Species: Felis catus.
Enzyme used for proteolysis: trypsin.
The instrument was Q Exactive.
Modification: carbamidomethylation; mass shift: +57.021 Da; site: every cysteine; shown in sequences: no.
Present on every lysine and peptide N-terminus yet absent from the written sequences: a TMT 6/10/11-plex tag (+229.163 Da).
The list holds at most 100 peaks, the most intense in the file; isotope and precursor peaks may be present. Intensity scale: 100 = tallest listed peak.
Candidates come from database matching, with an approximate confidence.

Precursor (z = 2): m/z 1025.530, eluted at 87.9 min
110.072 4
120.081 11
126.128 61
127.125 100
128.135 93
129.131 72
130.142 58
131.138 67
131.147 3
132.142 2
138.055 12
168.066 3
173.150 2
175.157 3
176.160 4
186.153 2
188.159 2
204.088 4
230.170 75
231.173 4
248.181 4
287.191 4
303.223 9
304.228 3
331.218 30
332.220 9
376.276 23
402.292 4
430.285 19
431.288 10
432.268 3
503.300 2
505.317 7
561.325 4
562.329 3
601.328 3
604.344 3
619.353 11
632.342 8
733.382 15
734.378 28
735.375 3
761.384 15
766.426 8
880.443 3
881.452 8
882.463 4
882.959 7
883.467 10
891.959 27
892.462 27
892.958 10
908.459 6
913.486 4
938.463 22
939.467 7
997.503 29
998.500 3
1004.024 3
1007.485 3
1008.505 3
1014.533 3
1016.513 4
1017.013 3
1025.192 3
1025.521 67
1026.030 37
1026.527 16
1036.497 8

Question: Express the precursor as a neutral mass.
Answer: The value is 2049.045 Da, the product of (m/z − 1.00728) and 2.

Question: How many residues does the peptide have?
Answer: A total of 13 residues.

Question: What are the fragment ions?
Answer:
376.276 → y(1)
505.317 → y(2)
619.353 → y(3)
766.426 → y(4)
913.486 → y(5)
1014.533 → y(6)
331.218 → b(1)
432.268 → b(2)
503.300 → b(3)
632.342 → b(4)
761.384 → b(5)
908.459 → b(6)
1036.497 → b(7)
997.503 → y(6)-NH3
303.223 → a(1)
604.344 → a(4)
1016.513 → prec-H2O^2
1025.521 → prec^2
120.081 → imm F
230.170 → intact tag
126.128 → tag reporter
127.125 → tag reporter
128.135 → tag reporter
129.131 → tag reporter
130.142 → tag reporter
131.138 → tag reporter
131.147 → tag reporter
132.142 → tag reporter iso1
231.173 → intact tag iso1
304.228 → a(1) iso1
332.220 → b(1) iso1
998.500 → y(6)-NH3 iso1
1017.013 → prec-H2O^2 iso1
1026.030 → prec^2 iso1
1026.527 → prec^2 iso2

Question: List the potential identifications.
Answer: TTAEEFQTFFNEK
Confidence: confident
Alternative assignments: none in contention